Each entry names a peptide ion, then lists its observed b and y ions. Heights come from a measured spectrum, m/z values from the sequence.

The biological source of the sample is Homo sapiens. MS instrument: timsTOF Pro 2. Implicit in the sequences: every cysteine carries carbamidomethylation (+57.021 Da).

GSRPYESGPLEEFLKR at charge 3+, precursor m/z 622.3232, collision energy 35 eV
398.215 / 36 <b(4)>; 416.298 / 33 <y(3)>; 417.691 / 57 <b(8)²⁺>; 466.217 / 91 <b(9)²⁺>
516.298 / 100 <y(8)²⁺>; 544.809 / 47 <y(9)²⁺>; 561.278 / 54 <b(5)>; 563.366 / 50 <y(4)>
651.802 / 62 <b(12)²⁺>; 690.321 / 59 <b(6)>; 692.409 / 40 <y(5)>; 777.353 / 37 <b(7)>
821.452 / 28 <y(6)>; 834.374 / 52 <b(8)>; 931.427 / 48 <b(9)>; 934.536 / 46 <y(7)>
1031.588 / 28 <y(8)>; 1044.511 / 34 <b(10)>

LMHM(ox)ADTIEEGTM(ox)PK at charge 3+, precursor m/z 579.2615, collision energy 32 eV
244.166 / 48 <y(2)>; 382.191 / 54 <b(3)>; 404.181 / 52 <y(7)²⁺>; 408.673 / 64 <b(7)²⁺>
492.249 / 18 <y(4)>; 529.226 / 27 <b(4)>; 549.270 / 52 <y(5)>; 600.263 / 18 <b(5)>
678.313 / 63 <y(6)>; 715.290 / 27 <b(6)>; 807.355 / 100 <y(7)>; 811.847 / 31 <y(14)²⁺>
816.338 / 60 <b(7)>; 920.439 / 38 <y(8)>; 929.422 / 39 <b(8)>; 1021.487 / 40 <y(9)>
1058.464 / 30 <b(9)>

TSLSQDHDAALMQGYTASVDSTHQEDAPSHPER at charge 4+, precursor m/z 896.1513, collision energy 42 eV
513.728 / 52 <b(10)²⁺>; 570.270 / 64 <b(11)²⁺>; 635.790 / 69 <b(12)²⁺>; 699.820 / 79 <b(13)²⁺>
722.358 / 77 <y(6)>; 728.330 / 31 <b(14)²⁺>; 745.835 / 74 <y(13)²⁺>; 769.348 / 5 <b(7)>
793.395 / 55 <y(7)>; 803.348 / 31 <y(14)²⁺>; 809.862 / 43 <b(15)²⁺>; 852.882 / 46 <y(15)²⁺>
860.386 / 28 <b(16)²⁺>; 895.904 / 36 <b(17)²⁺>; 896.398 / 59 <y(16)²⁺>; 908.422 / 14 <y(8)>
931.917 / 43 <y(17)²⁺>; 955.412 / 29 <b(9)>; 982.441 / 68 <y(18)²⁺>; 1026.449 / 24 <b(10)>
1037.465 / 6 <y(9)>; 1063.972 / 53 <y(19)²⁺>; 1092.483 / 51 <y(20)²⁺>; 1139.533 / 100 <b(11)>
1140.508 / 23 <b(22)²⁺>; 1156.512 / 58 <y(21)²⁺>; 1165.523 / 28 <y(10)>; 1222.033 / 50 <y(22)²⁺>
1270.573 / 26 <b(12)>; 1302.582 / 11 <y(11)>; 1395.101 / 36 <b(26)²⁺>; 1398.632 / 42 <b(13)>

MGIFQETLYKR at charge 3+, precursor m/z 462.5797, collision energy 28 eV
405.229 / 69 <y(6)²⁺>; 466.277 / 83 <y(3)>; 469.259 / 100 <y(7)²⁺>; 542.793 / 27 <y(8)²⁺>
579.361 / 39 <y(4)>; 627.846 / 58 <y(10)²⁺>; 680.409 / 43 <y(5)>; 809.452 / 62 <y(6)>
920.455 / 59 <b(8)>; 937.510 / 61 <y(7)>; 1084.579 / 46 <y(8)>

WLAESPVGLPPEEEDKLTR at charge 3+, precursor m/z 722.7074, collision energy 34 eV
300.171 / 39 <b(2)>; 371.208 / 53 <b(3)>; 500.250 / 37 <b(4)>; 517.346 / 61 <y(4)>
558.780 / 36 <y(9)²⁺>; 587.282 / 46 <b(5)>; 607.307 / 25 <y(10)²⁺>; 632.373 / 27 <y(5)>
663.849 / 36 <y(11)²⁺>; 684.335 / 29 <b(6)>; 692.359 / 47 <y(12)²⁺>; 741.894 / 38 <y(13)²⁺>
761.415 / 24 <y(6)>; 790.420 / 37 <y(14)²⁺>; 833.936 / 50 <y(15)²⁺>; 840.425 / 37 <b(8)>
898.457 / 33 <y(16)²⁺>; 933.976 / 100 <y(17)²⁺>; 945.978 / 35 <b(17)²⁺>; 953.509 / 28 <b(9)>
990.518 / 5 <y(18)²⁺>; 1050.562 / 19 <b(10)>; 1116.553 / 27 <y(9)>; 1213.606 / 48 <y(10)>
1383.711 / 29 <y(12)>; 1579.833 / 21 <y(14)>

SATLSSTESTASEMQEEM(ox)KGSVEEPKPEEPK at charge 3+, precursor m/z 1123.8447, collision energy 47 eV
373.208 / 47 <y(3)>; 460.240 / 50 <b(5)>; 599.304 / 100 <y(5)>; 727.398 / 68 <y(6)>
777.362 / 53 <b(8)>; 864.395 / 48 <b(9)>; 953.494 / 48 <y(8)>; 965.442 / 38 <b(10)>
1082.536 / 15 <y(9)>; 1123.511 / 17 <b(12)>; 1124.011 / 57 <y(19)²⁺>; 1181.605 / 41 <y(10)>
1253.570 / 48 <y(22)²⁺>; 1297.086 / 25 <y(23)²⁺>; 1361.607 / 47 <y(24)²⁺>; 1412.131 / 37 <y(25)²⁺>
1455.647 / 57 <y(26)²⁺>; 1499.163 / 33 <y(27)²⁺>

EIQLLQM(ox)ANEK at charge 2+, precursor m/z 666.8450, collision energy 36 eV
243.134 / 29 <b(2)>; 371.193 / 42 <b(3)>; 390.198 / 29 <y(3)>; 461.235 / 18 <y(4)>
484.277 / 49 <b(4)>; 597.361 / 22 <b(5)>; 608.271 / 32 <y(5)>; 736.329 / 100 <y(6)>
849.413 / 52 <y(7)>; 962.498 / 62 <y(8)>; 1057.535 / 32 <b(9)>; 1090.556 / 20 <y(9)>
1186.577 / 19 <b(10)>

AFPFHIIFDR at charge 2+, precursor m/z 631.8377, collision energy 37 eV
219.113 / 39 <b(2)>; 316.166 / 39 <b(3)>; 437.214 / 40 <y(3)>; 550.298 / 46 <y(4)>
600.293 / 37 <b(5)>; 663.382 / 68 <y(5)>; 800.441 / 31 <y(6)>; 826.461 / 21 <b(7)>
947.510 / 53 <y(7)>; 1044.562 / 100 <y(8)>

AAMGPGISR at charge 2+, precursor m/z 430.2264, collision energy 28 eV
432.257 / 43 <y(4)>; 485.218 / 74 <b(6)>; 529.309 / 100 <y(5)>; 586.331 / 74 <y(6)>
717.371 / 33 <y(7)>; 788.408 / 36 <y(8)>

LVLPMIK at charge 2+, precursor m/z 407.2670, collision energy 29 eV
423.297 / 58 <b(4)>; 488.290 / 29 <y(4)>; 554.337 / 58 <b(5)>; 601.374 / 62 <y(5)>
700.443 / 100 <y(6)>

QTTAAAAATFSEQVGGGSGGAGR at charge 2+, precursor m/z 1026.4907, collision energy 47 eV
360.199 / 100 <y(4)>; 417.220 / 27 <y(5)>; 473.235 / 75 <b(5)>; 504.252 / 64 <y(6)>
544.273 / 58 <b(6)>; 561.274 / 44 <y(7)>; 615.310 / 42 <b(7)>; 618.295 / 93 <y(8)>
675.317 / 92 <y(9)>; 686.347 / 64 <b(8)>; 774.385 / 94 <y(10)>; 787.394 / 62 <b(9)>
902.444 / 50 <y(11)>; 934.463 / 73 <b(10)>; 1031.486 / 53 <y(12)>; 1118.518 / 53 <y(13)>
1150.537 / 33 <b(12)>; 1265.587 / 51 <y(14)>; 1278.596 / 53 <b(13)>; 1366.635 / 29 <y(15)>
1377.664 / 32 <b(14)>; 1434.686 / 42 <b(15)>; 1437.672 / 31 <y(16)>; 1508.709 / 31 <y(17)>
1548.729 / 8 <b(17)>; 1579.746 / 45 <y(18)>; 1650.783 / 42 <y(19)>

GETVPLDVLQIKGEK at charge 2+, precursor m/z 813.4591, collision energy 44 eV
276.155 / 67 <y(2)>; 288.119 / 56 <b(3)>; 387.187 / 34 <b(4)>; 461.272 / 53 <y(4)>
574.356 / 73 <y(5)>; 702.414 / 50 <y(6)>; 712.351 / 36 <b(7)>; 811.420 / 41 <b(8)>
815.499 / 55 <y(7)>; 914.567 / 60 <y(8)>; 1029.594 / 40 <y(9)>; 1142.678 / 44 <y(10)>
1239.731 / 100 <y(11)>; 1338.799 / 40 <y(12)>

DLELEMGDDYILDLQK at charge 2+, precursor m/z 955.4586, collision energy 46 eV
229.118 / 40 <b(2)>; 358.161 / 91 <b(3)>; 388.255 / 31 <y(3)>; 471.245 / 43 <b(4)>
503.282 / 100 <y(4)>; 600.288 / 79 <b(5)>; 616.366 / 58 <y(5)>; 729.451 / 26 <y(6)>
731.328 / 92 <b(6)>; 788.349 / 35 <b(7)>; 892.514 / 50 <y(7)>; 903.376 / 17 <b(8)>
1007.541 / 58 <y(8)>; 1122.568 / 9 <y(9)>; 1179.589 / 76 <y(10)>; 1181.467 / 34 <b(10)>
1294.551 / 32 <b(11)>; 1310.630 / 36 <y(11)>; 1439.672 / 24 <y(12)>; 1522.662 / 26 <b(13)>
1552.756 / 43 <y(13)>

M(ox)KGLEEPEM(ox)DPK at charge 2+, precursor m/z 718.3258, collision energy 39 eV
244.166 / 69 <y(2)>; 276.138 / 100 <b(2)>; 333.159 / 52 <b(3)>; 446.243 / 36 <b(4)>
506.228 / 34 <y(4)>; 575.286 / 23 <b(5)>; 704.328 / 44 <b(6)>; 732.323 / 44 <y(6)>
861.366 / 56 <y(7)>; 930.424 / 47 <b(8)>; 990.408 / 49 <y(8)>; 1103.493 / 52 <y(9)>
1160.514 / 38 <y(10)>; 1192.486 / 35 <b(10)>